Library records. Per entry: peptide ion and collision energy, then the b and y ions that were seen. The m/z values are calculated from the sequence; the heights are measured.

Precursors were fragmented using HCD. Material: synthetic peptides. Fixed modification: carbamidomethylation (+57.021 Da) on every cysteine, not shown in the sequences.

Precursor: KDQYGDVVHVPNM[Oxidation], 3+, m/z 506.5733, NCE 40
• 166.053, int 100 (y1)
• 244.129, int 18 (b2)
• 280.096, int 8 (y2)
• 372.188, int 22 (b3)
• 377.149, int 12 (y3)
• 521.751, int 71 (b9²⁺)
• 535.251, int 10 (b4)
• 571.285, int 10 (b10²⁺)
• 592.273, int 8 (b5)
• 707.299, int 45 (b6)
• 806.368, int 31 (b7)
• 905.436, int 82 (b8)
• 1042.495, int 10 (b9)
• 1141.564, int 4 (b10)

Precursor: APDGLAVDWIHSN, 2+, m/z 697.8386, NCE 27
• 133.061, int 4 (y1)
• 169.097, int 23 (b2)
• 220.093, int 14 (y2)
• 284.124, int 31 (b3)
• 341.146, int 29 (b4)
• 357.152, int 94 (y3)
• 454.230, int 75 (b5)
• 470.236, int 20 (y4)
• 525.267, int 47 (b6)
• 588.296, int 55 (b11²⁺)
• 624.335, int 30 (b7)
• 631.812, int 37 (b12²⁺)
• 656.315, int 31 (y5)
• 662.320, int 100 (y12²⁺)
• 739.362, int 20 (b8)
• 771.342, int 63 (y6)
• 870.410, int 55 (y7)
• 925.441, int 11 (b9)
• 941.448, int 92 (y8)
• 1038.526, int 22 (b10)
• 1054.532, int 11 (y9)
• 1111.553, int 21 (y10)
• 1175.584, int 6 (b11)
• 1226.580, int 28 (y11)
• 1323.633, int 2 (y12)

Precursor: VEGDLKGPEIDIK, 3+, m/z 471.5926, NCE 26
• 147.113, int 8 (y1)
• 229.118, int 31 (b2)
• 260.197, int 36 (y2)
• 286.140, int 2 (b3)
• 375.224, int 3 (y3)
• 386.216, int 1 (y7²⁺)
• 401.167, int 2 (b4)
• 450.263, int 5 (y8²⁺)
• 488.308, int 3 (y4)
• 506.806, int 22 (y9²⁺)
• 564.319, int 3 (y10²⁺)
• 577.290, int 2 (b11²⁺)
• 592.830, int 100 (y11²⁺)
• 657.351, int 73 (y12²⁺)
• 714.403, int 4 (y6)
• 771.425, int 25 (y7)
• 899.520, int 5 (y8)
• 925.463, int 20 (b9)
• 1038.547, int 3 (b10)

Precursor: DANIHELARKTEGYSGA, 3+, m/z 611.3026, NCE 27
• 147.076, int 75 (y2)
• 187.071, int 25 (b2)
• 234.108, int 38 (y3)
• 301.114, int 44 (b3)
• 414.198, int 12 (b4)
• 551.257, int 12 (b5)
• 576.804, int 6 (y11²⁺)
• 641.325, int 19 (y12²⁺)
• 680.300, int 12 (b6)
• 689.857, int 12 (b12²⁺)
• 709.855, int 100 (y13²⁺)
• 718.368, int 12 (b13²⁺)
• 766.397, int 38 (y14²⁺)
• 799.900, int 88 (b14²⁺)
• 823.418, int 62 (y15²⁺)
• 843.416, int 62 (b15²⁺)
• 864.421, int 25 (b8)
• 871.926, int 31 (b16²⁺)

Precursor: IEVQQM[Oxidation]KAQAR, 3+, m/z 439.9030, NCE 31
• 175.119, int 11 (y1)
• 243.134, int 56 (b2)
• 246.156, int 9 (y2)
• 287.177, int 2 (y5²⁺)
• 342.202, int 2 (b3)
• 360.695, int 5 (y6²⁺)
• 374.215, int 16 (y3)
• 424.724, int 11 (y7²⁺)
• 445.252, int 34 (y4)
• 488.753, int 34 (y8²⁺)
• 538.287, int 100 (y9²⁺)
• 573.347, int 23 (y5)
• 602.809, int 83 (y10²⁺)
• 720.382, int 14 (y6)
• 848.441, int 22 (y7)
• 976.499, int 5 (y8)

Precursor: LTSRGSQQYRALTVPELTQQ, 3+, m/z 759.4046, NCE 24
• 147.076, int 41 (y1)
• 215.139, int 1 (b2)
• 275.135, int 15 (y2)
• 376.183, int 12 (y3)
• 489.267, int 4 (y4)
• 589.307, int 1 (b10²⁺)
• 681.368, int 3 (b12²⁺)
• 715.362, int 23 (y6)
• 731.892, int 7 (b13²⁺)
• 781.426, int 100 (b14²⁺)
• 814.430, int 2 (y7)
• 881.460, int 2 (y15²⁺)
• 894.474, int 51 (b16²⁺)
• 915.478, int 2 (y8)
• 951.016, int 60 (b17²⁺)
• 988.021, int 4 (y17²⁺)
• 1001.539, int 53 (b18²⁺)
• 1065.569, int 49 (b19²⁺)

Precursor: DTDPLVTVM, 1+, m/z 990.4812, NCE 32
• 217.082, int 6 (b2)
• 249.127, int 12 (y2)
• 332.109, int 27 (b3)
• 429.162, int 100 (b4)
• 542.246, int 66 (b5)
• 641.314, int 64 (b6)
• 659.380, int 8 (y6)
• 742.362, int 39 (b7)
• 841.430, int 8 (b8)

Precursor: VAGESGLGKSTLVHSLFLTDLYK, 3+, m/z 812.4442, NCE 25
• 618.835, int 75 (y10²⁺)
• 668.865, int 100 (b14²⁺)
• 712.381, int 50 (b15²⁺)
• 768.923, int 25 (b16²⁺)
• 899.487, int 75 (y7)
• 911.509, int 50 (y16²⁺)
• 1007.036, int 50 (b20²⁺)
• 1012.571, int 25 (y8)
• 1040.078, int 50 (y19²⁺)
• 1099.603, int 75 (y9)
• 1100.595, int 50 (b12)
• 1133.110, int 50 (y21²⁺)
• 1199.663, int 50 (b13)

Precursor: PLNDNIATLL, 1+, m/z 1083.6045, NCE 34
• 211.144, int 37 (b2)
• 245.186, int 3 (y2)
• 325.187, int 62 (b3)
• 440.214, int 100 (b4)
• 554.257, int 97 (b5)
• 667.341, int 62 (b6)
• 738.378, int 15 (b7)
• 839.426, int 5 (b8)
• 952.510, int 2 (b9)

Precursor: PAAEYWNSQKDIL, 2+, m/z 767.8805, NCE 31
• 132.102, int 3 (y1)
• 169.097, int 46 (b2)
• 240.134, int 36 (b3)
• 245.186, int 5 (y2)
• 369.177, int 41 (b4)
• 409.224, int 3 (y7²⁺)
• 488.308, int 14 (y4)
• 532.240, int 23 (b5)
• 588.278, int 3 (b10²⁺)
• 616.366, int 3 (y5)
• 645.791, int 100 (b11²⁺)
• 702.333, int 13 (b12²⁺)
• 718.320, int 12 (b6)
• 817.441, int 14 (y7)
• 832.362, int 6 (b7)
• 1003.521, int 10 (y8)
• 1047.453, int 5 (b9)
• 1166.584, int 9 (y9)
• 1175.548, int 3 (b10)
• 1290.575, int 8 (b11)
• 1295.627, int 4 (y10)
• 1366.664, int 8 (y11)
• 1437.701, int 5 (y12)

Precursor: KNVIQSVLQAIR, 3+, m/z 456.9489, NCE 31
• 175.119, int 14 (y1)
• 243.145, int 2 (b2)
• 244.153, int 1 (y4²⁺)
• 288.203, int 6 (y2)
• 292.182, int 6 (b5²⁺)
• 300.695, int 4 (y5²⁺)
• 335.698, int 3 (b6²⁺)
• 342.214, int 12 (b3)
• 359.240, int 30 (y3)
• 455.298, int 20 (b4)
• 487.299, int 64 (y4)
• 583.356, int 15 (b5)
• 600.383, int 100 (y5)
• 670.388, int 22 (b6)
• 699.451, int 7 (y6)
• 769.457, int 16 (b7)
• 786.483, int 16 (y7)
• 882.541, int 2 (b8)

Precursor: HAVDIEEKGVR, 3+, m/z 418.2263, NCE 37
• 175.119, int 43 (y1)
• 209.103, int 86 (b2)
• 230.156, int 5 (y4²⁺)
• 274.187, int 7 (y2)
• 294.677, int 1 (y5²⁺)
• 308.172, int 21 (b3)
• 331.209, int 98 (y3)
• 359.198, int 3 (y6²⁺)
• 415.740, int 5 (y7²⁺)
• 423.199, int 100 (b4)
• 459.304, int 54 (y4)
• 473.254, int 4 (y8²⁺)
• 522.788, int 1 (y9²⁺)
• 536.283, int 22 (b5)
• 588.346, int 39 (y5)
• 665.325, int 6 (b6)
• 717.389, int 27 (y6)
• 830.473, int 7 (y7)
• 945.500, int 13 (y8)